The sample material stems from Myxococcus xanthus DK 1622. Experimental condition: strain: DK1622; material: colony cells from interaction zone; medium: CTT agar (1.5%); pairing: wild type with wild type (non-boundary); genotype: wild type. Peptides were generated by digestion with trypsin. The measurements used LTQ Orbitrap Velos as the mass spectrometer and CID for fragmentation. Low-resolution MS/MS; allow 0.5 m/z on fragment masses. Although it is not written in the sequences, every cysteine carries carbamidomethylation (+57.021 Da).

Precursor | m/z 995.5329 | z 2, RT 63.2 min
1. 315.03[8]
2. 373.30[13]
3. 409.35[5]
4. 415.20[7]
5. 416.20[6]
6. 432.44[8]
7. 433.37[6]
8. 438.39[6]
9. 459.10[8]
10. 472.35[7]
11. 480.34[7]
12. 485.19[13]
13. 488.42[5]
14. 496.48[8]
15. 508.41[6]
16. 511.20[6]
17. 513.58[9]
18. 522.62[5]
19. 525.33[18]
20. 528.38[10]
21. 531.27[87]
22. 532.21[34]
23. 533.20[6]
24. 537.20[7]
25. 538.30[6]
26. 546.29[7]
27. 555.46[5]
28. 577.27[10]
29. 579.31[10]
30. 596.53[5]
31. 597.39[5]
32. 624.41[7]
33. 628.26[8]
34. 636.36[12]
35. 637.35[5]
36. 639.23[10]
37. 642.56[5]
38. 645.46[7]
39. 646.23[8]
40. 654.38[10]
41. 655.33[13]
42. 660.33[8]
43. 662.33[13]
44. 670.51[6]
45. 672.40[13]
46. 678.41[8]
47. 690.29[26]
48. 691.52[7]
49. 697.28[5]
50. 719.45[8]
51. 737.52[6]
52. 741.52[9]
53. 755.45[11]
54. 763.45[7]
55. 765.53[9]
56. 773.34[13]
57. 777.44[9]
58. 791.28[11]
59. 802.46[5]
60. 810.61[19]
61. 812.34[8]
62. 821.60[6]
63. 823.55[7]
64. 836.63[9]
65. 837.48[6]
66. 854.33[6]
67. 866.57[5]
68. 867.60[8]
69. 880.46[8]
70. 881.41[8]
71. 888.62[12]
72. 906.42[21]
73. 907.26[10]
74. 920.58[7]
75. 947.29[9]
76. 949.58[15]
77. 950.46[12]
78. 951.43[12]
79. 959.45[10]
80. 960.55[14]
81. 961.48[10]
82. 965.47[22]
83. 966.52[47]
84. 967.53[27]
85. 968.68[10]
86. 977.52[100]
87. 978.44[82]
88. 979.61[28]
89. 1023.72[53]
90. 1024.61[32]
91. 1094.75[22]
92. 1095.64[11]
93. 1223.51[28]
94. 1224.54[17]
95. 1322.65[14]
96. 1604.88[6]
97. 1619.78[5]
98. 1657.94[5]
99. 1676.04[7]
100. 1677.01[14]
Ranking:
* VISAPEAVEAGPGAAAAAAAPAK (confidence 0.99)
Calculated monoisotopic mass: 1989.0531 Da
Protein match: Large ribosomal subunit protein bL25 (rplY, Q1D293)
Species: Myxococcus xanthus
Observed mass: 1989.051 Da
Peptide ends: one end was not made by the enzyme
Order taken from the database: V1-A4, P5-A7, P12-G13, P21-K23
Matched peaks: 1023.72 is y13, 966.52 is y12, 1223.51 is y15, 1094.75 is y14, 810.61 is y19^2, 1224.54 is y15+i, 949.58 is b10-H2O or y12-NH3, 1322.65 is y16, 1095.64 is y14+i, 528.38 is y6, 579.31 is b6-H2O, 741.52 is y9, 812.34 is y10, 315.03 is y3, 1676.04 is b20, 1604.88 is b19, 670.51 is y8, 1657.94 is b20-H2O, 1619.78 is y19